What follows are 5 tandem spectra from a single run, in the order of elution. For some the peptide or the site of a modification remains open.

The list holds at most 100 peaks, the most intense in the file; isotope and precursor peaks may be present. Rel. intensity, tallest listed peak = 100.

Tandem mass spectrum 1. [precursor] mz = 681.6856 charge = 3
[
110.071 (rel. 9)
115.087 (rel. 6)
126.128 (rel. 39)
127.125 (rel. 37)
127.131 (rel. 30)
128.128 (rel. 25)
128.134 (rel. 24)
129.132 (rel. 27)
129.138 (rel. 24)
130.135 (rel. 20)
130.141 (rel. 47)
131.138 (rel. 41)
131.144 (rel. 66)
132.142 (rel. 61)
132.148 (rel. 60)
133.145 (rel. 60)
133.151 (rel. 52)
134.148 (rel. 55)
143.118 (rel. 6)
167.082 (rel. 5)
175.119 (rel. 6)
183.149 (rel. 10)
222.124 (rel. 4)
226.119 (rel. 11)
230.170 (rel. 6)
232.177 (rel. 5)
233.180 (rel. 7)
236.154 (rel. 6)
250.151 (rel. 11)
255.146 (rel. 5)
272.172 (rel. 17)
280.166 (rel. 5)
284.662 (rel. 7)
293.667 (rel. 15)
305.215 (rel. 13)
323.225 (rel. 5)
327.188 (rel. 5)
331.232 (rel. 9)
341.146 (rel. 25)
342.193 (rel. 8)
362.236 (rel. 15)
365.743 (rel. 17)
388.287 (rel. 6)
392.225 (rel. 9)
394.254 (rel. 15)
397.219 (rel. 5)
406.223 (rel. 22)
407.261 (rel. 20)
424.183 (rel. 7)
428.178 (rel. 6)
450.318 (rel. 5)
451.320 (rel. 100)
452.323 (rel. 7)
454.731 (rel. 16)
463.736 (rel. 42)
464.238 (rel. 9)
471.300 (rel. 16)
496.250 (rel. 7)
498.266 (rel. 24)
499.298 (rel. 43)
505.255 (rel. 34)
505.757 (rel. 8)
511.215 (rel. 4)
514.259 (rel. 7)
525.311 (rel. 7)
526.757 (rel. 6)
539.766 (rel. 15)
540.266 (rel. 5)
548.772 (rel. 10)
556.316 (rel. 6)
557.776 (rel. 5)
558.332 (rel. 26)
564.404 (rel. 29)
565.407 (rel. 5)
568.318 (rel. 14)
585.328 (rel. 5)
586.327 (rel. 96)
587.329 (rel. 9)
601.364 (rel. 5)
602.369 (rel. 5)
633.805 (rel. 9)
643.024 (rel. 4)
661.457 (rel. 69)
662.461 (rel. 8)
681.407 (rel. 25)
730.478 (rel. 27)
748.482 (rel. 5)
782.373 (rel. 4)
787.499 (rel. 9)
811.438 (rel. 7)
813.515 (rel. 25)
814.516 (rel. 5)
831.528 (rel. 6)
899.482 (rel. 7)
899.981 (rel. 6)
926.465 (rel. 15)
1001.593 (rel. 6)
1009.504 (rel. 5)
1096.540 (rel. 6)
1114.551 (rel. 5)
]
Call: [TMTpro]-GHSPQDTSTS[Phospho]PIK[TMTpro] (very likely)
Explained intensity: 81%
Protein: MYND-type zinc finger-containing chromatin reader ZMYND8 (ZMYND8, Q9ULU4)
Protein's organism: Homo sapiens
Matched peaks: y1 at 451.320, y2 at 564.404, y3 at 661.457, y3++ at 331.232, b1 at 362.236, b2 at 499.298, b2++ at 250.151, b3 at 586.327, b3++ at 293.667, b4++ at 342.193, b5 at 811.438, b5++ at 406.223, b6 at 926.465, b6++ at 463.736, b7++ at 514.259, b8 at 1114.551, b8++ at 557.776, y4-H3PO4 at 730.478, y4-H3PO4++ at 365.743, y5-H3PO4 at 831.528, b3-H2O at 568.318, b3-H2O++ at 284.662, b5-H2O++ at 397.219, b6-H2O++ at 454.731, b7-H2O at 1009.504, b7-H2O++ at 505.255, b8-H2O at 1096.540, b8-H2O++ at 548.772, a2 at 471.300, a3 at 558.332, PQ internal at 226.119, PQD internal at 341.146, SPQD internal at 428.178, immonium H at 110.071, tag ion at 305.215, reporter at 126.128, reporter at 127.125, reporter at 127.131, reporter at 128.128, reporter at 128.134, reporter at 129.132, reporter at 129.138, reporter at 130.135, reporter at 130.141, reporter at 131.138, reporter at 131.144, reporter at 132.142, reporter at 132.148, reporter at 133.145, reporter at 133.151, reporter at 134.148, y1 M+1 at 452.323, b6++ M+1 at 464.238, b7-H2O++ M+1 at 505.757, y2 M+1 at 565.407, b3 M+1 at 587.329, y3 M+1 at 662.461

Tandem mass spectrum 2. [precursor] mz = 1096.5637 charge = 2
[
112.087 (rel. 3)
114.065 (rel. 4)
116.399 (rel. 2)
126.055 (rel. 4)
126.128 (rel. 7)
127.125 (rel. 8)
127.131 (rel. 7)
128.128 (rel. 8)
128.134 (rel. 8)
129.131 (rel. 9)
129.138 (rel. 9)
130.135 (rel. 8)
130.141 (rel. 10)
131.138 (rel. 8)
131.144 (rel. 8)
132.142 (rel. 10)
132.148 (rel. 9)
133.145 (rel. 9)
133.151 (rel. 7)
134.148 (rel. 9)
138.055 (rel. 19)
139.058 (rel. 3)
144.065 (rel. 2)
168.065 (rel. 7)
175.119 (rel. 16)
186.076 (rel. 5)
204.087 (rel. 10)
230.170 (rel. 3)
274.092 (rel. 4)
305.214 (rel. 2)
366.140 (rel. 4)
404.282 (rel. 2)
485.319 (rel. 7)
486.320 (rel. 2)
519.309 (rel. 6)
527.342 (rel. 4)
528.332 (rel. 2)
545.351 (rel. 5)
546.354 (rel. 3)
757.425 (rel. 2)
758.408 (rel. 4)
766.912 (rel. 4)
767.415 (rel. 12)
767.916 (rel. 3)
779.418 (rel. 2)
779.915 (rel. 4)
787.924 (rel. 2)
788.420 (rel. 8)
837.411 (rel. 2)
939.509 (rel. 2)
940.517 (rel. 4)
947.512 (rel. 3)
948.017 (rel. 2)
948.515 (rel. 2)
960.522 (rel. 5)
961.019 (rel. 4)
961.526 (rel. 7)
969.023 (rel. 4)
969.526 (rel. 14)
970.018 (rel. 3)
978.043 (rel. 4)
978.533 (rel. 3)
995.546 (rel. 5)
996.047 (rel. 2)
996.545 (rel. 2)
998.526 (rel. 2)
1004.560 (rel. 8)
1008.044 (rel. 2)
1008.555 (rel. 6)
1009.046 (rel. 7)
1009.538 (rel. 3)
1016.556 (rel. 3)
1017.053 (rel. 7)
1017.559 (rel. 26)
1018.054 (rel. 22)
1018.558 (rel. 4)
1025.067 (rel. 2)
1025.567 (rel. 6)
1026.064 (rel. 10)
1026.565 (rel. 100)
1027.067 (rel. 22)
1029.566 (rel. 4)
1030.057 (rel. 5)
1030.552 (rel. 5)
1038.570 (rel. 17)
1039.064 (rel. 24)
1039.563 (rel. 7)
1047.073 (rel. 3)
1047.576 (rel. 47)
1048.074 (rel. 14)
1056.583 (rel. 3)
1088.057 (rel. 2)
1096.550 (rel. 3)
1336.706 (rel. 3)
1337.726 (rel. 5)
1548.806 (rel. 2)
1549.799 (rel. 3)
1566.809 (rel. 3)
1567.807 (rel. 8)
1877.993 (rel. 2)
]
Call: [TMTpro]-VDNLTYRTS[Phospho]PDTLRR with an M+1 precursor (likely) / [TMTpro]-VDNLTYRT[Phospho]SPDTLRR with an M+1 precursor (long shot) / [TMTpro]-VDNLTYRTSPDT[Phospho]LRR with an M+1 precursor (long shot)
The fragments leave the site open.
Protein: Serine/arginine-rich splicing factor 2 (SRSF2, Q01130)
Protein's organism: Homo sapiens
Matched peaks, taking the likeliest candidate: y1 at 175.119, y4 at 545.351, y6 at 757.425, b1 at 404.282, b2 at 519.309, y4-H2O at 527.342, y13-H3PO4++ at 787.924, b9-H3PO4 at 1336.706, b11-H3PO4 at 1548.806, parent-H3PO4++ at 1047.073, immonium R-NH3 at 112.087, tag ion at 305.214, reporter at 126.128, reporter at 127.125, reporter at 127.131, reporter at 128.128, reporter at 128.134, reporter at 129.131, reporter at 129.138, reporter at 130.135, reporter at 130.141, reporter at 131.138, reporter at 131.144, reporter at 132.142, reporter at 132.148, reporter at 133.145, reporter at 133.151, reporter at 134.148, y4 M+1 at 546.354, y13-H3PO4++ M+1 at 788.420, parent-H3PO4++ M+1 at 1047.576, parent-H3PO4++ M+2 at 1048.074, b11-H3PO4 M+1 at 1549.799

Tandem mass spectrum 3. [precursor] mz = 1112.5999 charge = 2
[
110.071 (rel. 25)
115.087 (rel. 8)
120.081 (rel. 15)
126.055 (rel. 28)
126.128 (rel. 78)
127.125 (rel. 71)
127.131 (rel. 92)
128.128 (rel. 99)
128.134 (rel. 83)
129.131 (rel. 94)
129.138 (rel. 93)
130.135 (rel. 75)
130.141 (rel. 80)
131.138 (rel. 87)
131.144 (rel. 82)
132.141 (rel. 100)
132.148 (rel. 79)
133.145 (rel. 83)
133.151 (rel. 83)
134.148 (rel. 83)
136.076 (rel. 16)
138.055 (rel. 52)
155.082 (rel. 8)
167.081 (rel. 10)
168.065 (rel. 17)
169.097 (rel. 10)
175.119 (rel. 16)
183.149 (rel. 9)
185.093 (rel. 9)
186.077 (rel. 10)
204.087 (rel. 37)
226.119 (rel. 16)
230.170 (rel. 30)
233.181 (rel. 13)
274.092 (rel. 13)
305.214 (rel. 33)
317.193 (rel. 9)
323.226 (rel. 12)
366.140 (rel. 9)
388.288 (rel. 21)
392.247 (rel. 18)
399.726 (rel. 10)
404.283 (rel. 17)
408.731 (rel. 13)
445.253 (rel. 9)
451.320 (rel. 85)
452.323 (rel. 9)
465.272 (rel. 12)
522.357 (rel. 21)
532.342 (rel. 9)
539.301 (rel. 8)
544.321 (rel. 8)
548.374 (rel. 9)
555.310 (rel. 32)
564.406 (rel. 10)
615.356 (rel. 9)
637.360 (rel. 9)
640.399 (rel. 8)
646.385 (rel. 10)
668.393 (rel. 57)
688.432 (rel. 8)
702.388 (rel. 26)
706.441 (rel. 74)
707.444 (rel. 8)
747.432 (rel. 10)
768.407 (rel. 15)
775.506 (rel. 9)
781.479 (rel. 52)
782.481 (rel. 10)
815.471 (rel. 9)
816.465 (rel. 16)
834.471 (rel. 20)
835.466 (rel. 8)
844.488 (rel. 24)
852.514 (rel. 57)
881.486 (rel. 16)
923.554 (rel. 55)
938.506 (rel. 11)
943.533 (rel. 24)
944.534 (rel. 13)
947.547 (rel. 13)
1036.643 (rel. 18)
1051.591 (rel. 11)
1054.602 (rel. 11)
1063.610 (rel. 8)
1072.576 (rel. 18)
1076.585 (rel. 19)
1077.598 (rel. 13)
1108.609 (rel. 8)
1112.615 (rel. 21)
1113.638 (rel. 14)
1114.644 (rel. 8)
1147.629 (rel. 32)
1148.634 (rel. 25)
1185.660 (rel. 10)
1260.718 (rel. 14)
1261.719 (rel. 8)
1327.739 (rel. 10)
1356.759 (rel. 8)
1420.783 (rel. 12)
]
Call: [TMTpro]-SYLLAALGGNSS[Phospho]PSAK[TMTpro] (very likely) / [TMTpro]-SYLLAALGGNS[Phospho]SPSAK[TMTpro] (long shot)
The fragments leave the site open.
Explained intensity: 67%
Protein: Large ribosomal subunit protein P2 (RPLP2, P05387)
Protein's organism: Homo sapiens
Matched peaks, taking the likeliest candidate: y1 at 451.320, y2 at 522.357, y4 at 706.441, b1 at 392.247, b2 at 555.310, b3 at 668.393, b4 at 781.479, b5 at 852.514, b6 at 923.554, b7 at 1036.643, y4-H2O at 688.432, b12-H3PO4 at 1420.783, a3 at 640.399, parent-H3PO4++ at 1063.610, immonium Y at 136.076, tag ion at 305.214, reporter at 126.128, reporter at 127.125, reporter at 127.131, reporter at 128.128, reporter at 128.134, reporter at 129.131, reporter at 129.138, reporter at 130.135, reporter at 130.141, reporter at 131.138, reporter at 131.144, reporter at 132.141, reporter at 132.148, reporter at 133.145, reporter at 133.151, reporter at 134.148, y1 M+1 at 452.323, y4 M+1 at 707.444, b4 M+1 at 782.481

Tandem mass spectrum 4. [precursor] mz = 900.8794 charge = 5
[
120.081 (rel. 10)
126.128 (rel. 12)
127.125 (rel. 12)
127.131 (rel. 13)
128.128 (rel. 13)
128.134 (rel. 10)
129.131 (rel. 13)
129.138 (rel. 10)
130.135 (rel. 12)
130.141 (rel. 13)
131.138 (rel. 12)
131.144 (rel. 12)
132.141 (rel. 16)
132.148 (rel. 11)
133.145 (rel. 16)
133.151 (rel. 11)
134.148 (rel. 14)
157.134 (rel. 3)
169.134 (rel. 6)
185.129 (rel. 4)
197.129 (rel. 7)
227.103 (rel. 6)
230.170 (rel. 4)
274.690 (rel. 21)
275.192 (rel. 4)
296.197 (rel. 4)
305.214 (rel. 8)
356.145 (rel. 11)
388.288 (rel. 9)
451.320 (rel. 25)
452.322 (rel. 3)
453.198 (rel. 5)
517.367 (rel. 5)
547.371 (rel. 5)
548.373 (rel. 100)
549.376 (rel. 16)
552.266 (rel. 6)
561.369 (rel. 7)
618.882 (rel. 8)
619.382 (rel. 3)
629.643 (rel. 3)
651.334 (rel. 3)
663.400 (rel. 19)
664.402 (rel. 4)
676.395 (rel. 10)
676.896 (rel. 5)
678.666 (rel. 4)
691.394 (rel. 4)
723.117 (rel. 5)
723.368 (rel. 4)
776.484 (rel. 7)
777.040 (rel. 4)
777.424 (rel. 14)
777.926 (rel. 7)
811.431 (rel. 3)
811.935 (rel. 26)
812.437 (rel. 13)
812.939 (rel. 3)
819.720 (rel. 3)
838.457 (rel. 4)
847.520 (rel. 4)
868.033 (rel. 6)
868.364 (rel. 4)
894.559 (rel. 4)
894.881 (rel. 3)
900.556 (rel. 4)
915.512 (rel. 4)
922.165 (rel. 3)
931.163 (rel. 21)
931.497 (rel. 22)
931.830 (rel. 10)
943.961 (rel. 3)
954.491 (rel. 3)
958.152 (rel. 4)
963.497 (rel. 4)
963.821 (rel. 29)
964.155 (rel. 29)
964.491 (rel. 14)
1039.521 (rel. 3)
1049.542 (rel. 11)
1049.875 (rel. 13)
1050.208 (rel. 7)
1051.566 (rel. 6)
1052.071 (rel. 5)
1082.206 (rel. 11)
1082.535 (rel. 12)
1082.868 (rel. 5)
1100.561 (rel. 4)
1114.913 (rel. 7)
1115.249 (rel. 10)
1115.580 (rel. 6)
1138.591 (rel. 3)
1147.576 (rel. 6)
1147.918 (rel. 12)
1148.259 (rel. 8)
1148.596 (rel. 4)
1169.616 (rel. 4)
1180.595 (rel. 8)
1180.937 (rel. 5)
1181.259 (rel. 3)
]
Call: [TMTpro]-RK[TMTpro]LDDDSDS[Phospho]PSFFEEK[TMTpro]PEEPVVLALDPK[TMTpro] with an M+1 precursor (very likely) / [TMTpro]-RK[TMTpro]LDDDS[Phospho]DSPSFFEEK[TMTpro]PEEPVVLALDPK[TMTpro] with an M+1 precursor (long shot)
The fragments leave the site open.
Explained intensity: 76%
Protein: Activity-dependent neuroprotector homeobox protein (ADNP, Q9H2P0)
Protein's organism: Homo sapiens
Matched peaks, taking the likeliest candidate: y1 at 451.320, y2 at 548.373, y2++ at 274.690, y3 at 663.400, y4 at 776.484, y5 at 847.520, b4++ at 561.369, b5++ at 618.882, b6++ at 676.395, b8++ at 777.424, b15+++ at 819.720, b16+++ at 963.821, b19+++ at 1082.206, b21+++ at 1147.576, b22+++ at 1180.595, b9-H3PO4++ at 811.935, b11-H2O++ at 943.961, LA-CO internal at 157.134, PV-CO internal at 169.134, LA internal at 185.129, PV internal at 197.129, PE internal at 227.103, PVV internal at 296.197, PEE internal at 356.145, PEEP internal at 453.198, PEEPV internal at 552.266, PEEPVV internal at 651.334, EEK[TMTpro] internal at 691.394, immonium F at 120.081, tag ion at 305.214, reporter at 126.128, reporter at 127.125, reporter at 127.131, reporter at 128.128, reporter at 128.134, reporter at 129.131, reporter at 129.138, reporter at 130.135, reporter at 130.141, reporter at 131.138, reporter at 131.144, reporter at 132.141, reporter at 132.148, reporter at 133.145, reporter at 133.151, reporter at 134.148, y2++ M+1 at 275.192, y1 M+1 at 452.322, y2 M+1 at 549.376, b5++ M+1 at 619.382, y3 M+1 at 664.402, b6++ M+1 at 676.896, b8++ M+1 at 777.926, b9-H3PO4++ M+1 at 812.437, b9-H3PO4++ M+2 at 812.939, b16+++ M+1 at 964.155, b16+++ M+2 at 964.491, b19+++ M+1 at 1082.535, b19+++ M+2 at 1082.868, b21+++ M+1 at 1147.918, b21+++ M+2 at 1148.259, b21+++ M+3 at 1148.596, b22+++ M+1 at 1180.937

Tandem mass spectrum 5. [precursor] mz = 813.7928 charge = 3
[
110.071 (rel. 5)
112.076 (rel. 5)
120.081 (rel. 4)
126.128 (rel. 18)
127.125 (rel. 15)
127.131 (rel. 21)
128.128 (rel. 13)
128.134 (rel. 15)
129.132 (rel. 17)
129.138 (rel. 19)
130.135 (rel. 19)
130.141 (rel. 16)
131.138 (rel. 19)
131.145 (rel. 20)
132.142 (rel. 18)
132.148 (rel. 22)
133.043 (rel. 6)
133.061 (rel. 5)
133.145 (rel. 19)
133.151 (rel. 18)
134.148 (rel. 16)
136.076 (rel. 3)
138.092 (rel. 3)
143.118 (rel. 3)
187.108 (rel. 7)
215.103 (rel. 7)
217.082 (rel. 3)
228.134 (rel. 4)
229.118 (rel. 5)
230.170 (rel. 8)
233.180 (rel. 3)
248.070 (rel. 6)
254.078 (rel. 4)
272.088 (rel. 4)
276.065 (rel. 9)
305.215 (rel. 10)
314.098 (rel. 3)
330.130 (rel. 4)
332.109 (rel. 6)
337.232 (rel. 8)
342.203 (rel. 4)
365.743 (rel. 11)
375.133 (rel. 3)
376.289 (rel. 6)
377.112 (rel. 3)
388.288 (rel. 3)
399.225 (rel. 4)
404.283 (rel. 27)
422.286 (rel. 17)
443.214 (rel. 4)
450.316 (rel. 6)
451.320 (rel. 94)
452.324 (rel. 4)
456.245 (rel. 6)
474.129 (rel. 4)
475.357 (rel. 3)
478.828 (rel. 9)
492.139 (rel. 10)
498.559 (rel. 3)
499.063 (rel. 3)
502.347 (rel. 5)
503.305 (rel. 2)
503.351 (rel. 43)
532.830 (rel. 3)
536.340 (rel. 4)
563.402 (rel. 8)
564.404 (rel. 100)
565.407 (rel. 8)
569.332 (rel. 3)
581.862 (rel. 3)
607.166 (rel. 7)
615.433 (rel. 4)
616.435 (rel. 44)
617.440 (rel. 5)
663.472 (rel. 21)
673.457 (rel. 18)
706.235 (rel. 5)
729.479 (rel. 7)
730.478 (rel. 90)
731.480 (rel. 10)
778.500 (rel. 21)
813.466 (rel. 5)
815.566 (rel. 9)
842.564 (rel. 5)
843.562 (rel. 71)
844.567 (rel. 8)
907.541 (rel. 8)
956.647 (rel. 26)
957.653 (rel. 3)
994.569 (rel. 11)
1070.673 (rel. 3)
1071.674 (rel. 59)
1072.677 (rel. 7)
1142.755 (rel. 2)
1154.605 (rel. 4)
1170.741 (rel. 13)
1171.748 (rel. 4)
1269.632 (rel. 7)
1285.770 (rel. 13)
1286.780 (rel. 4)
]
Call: [TMTpro]-VVIGGLLDVDC[Carbamidomethyl]SEDVIK[TMTpro] (near certain)
Explained intensity: 86%
Protein: Clathrin heavy chain 1 (CLTC, Q00610)
Protein's organism: Homo sapiens
Matched peaks: y1 at 451.320, y2 at 564.404, y3 at 663.472, y4 at 778.500, y5 at 907.541, y6 at 994.569, y7 at 1154.605, y8 at 1269.632, b1 at 404.283, b2 at 503.351, b3 at 616.435, b4 at 673.457, b5 at 730.478, b6 at 843.562, b7 at 956.647, b8 at 1071.674, b9 at 1170.741, b10 at 1285.770, a1 at 376.289, a2 at 475.357, a6 at 815.566, a9 at 1142.755, DV-CO internal at 187.108, DV internal at 215.103, SE internal at 217.082, IGG internal at 228.134, LD internal at 229.118, C[Carbamidomethyl]S internal at 248.070, DC[Carbamidomethyl] internal at 276.065, SED-H2O internal at 314.098, DVD internal at 330.130, SED internal at 332.109, LLD internal at 342.203, VDC[Carbamidomethyl] internal at 375.133, C[Carbamidomethyl]SE internal at 377.112, GLLD internal at 399.225, LDVD internal at 443.214, DC[Carbamidomethyl]SE internal at 492.139, immonium C(cam) at 133.043, tag ion at 305.215, reporter at 126.128, reporter at 127.125, reporter at 127.131, reporter at 128.128, reporter at 128.134, reporter at 129.132, reporter at 129.138, reporter at 130.135, reporter at 130.141, reporter at 131.138, reporter at 131.145, reporter at 132.142, reporter at 132.148, reporter at 133.145, reporter at 133.151, reporter at 134.148, y1 M+1 at 452.324, y2 M+1 at 565.407, b3 M+1 at 617.440, b5 M+1 at 731.480, b6 M+1 at 844.567, b7 M+1 at 957.653, b8 M+1 at 1072.677, b9 M+1 at 1171.748, b10 M+1 at 1286.780

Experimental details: Organism: Homo sapiens. Sample conditions: strain: HEC-50B; material: cells; time: 12 days culture; extract: phosphopeptides (Fe-NTA enrichment); mixed conditions: wild type and MAPK14 knockout, 2D monolayer and 3D spheroid; fraction: 2. The enzyme used for digestion was trypsin. Fragment spectra were generated by HCD and measured on Orbitrap Exploris 480.